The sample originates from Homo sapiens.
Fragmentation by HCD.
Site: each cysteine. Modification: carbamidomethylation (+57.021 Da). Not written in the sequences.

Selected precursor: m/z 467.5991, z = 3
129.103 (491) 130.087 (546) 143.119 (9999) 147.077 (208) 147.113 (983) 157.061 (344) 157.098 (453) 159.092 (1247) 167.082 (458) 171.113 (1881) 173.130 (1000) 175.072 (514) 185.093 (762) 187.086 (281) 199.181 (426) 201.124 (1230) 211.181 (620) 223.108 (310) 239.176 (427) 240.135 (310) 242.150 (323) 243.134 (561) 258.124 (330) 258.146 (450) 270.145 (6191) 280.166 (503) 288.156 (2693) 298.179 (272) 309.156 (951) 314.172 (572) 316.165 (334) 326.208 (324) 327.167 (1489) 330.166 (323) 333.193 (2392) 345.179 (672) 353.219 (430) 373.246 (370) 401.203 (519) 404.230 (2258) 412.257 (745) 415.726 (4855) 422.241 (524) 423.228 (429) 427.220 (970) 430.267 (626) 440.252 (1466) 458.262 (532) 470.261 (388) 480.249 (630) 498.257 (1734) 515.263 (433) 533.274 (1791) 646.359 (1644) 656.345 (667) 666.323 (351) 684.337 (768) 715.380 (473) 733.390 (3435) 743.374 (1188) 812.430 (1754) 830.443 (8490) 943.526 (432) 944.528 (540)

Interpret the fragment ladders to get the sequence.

The precursor at m/z 467.5991 with charge 3+ has a neutral mass of 1399.775 Da.

y series, C-terminal residue first, counted from water plus a proton (19.018):
y1 147.113: +128.095 = K
y2 333.193: +186.080 = W
y3 404.230: +71.037 = A
y4 533.274: +129.044 = E
y5 646.359: +113.085 = L/I
y6 733.390: +87.031 = S
y7 830.443: +97.053 = P
y8 943.526: +113.083 = L/I
From the final y ion to the whole peptide (MH+): 457.26 = an unresolved gap

b series | from N-terminus | start H+ (1.007):
b2 171.113: +170.106 = perhaps A + V, or G + L/I (order unknown)
b3 258.146: +87.033 = S
b4 345.179: +87.033 = S
b5 458.262: +113.083 = L/I

That gives [170.106 Da]SSLLPSLEAWK; these steps do not settle the rest. Each L may be isoleucine.

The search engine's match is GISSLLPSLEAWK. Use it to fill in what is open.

GI accounts for the 170.106 gap (calc. 170.106).
Calculated mass 1399.771 Da; observed 1399.775 Da.

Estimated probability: 99%
Peak annotations: {"147.113": "y1 +K", "333.193": "y2 +W", "404.230": "y3 +A", "533.274": "y4 +E", "646.359": "y5 +L", "733.390": "y6 +S", "830.443": "y7 +P", "415.726": "y7 2+", "943.526": "y8 +L", "171.113": "b2 +GI", "258.146": "b3 +S", "345.179": "b4 +S", "458.262": "b5 +L", "129.103": "y1-H2O", "130.087": "y1-NH3", "316.165": "y2-NH3", "515.263": "y4-H2O", "715.380": "y6-H2O", "812.430": "y7-H2O", "240.135": "b3-H2O", "327.167": "b4-H2O", "440.252": "b5-H2O", "143.119": "a2", "430.267": "a5", "147.077": "internal-SS-CO", "157.061": "internal-SS-H2O", "157.098": "internal-PS-CO", "167.082": "internal-PS-H2O", "173.130": "internal-IS-CO", "175.072": "internal-SS", "185.093": "internal-PS", "201.124": "internal-IS", "243.134": "internal-LE", "258.124": "internal-AW", "270.145": "internal-ISS-H2O", "280.166": "internal-LPS-H2O", "288.156": "internal-ISS", "298.179": "internal-LPS", "314.172": "internal-LEA", "330.166": "internal-SLE", "401.203": "internal-SLEA", "427.220": "internal-PSLE", "498.257": "internal-PSLEA", "684.337": "internal-PSLEAW", "159.092": "imm(W)"}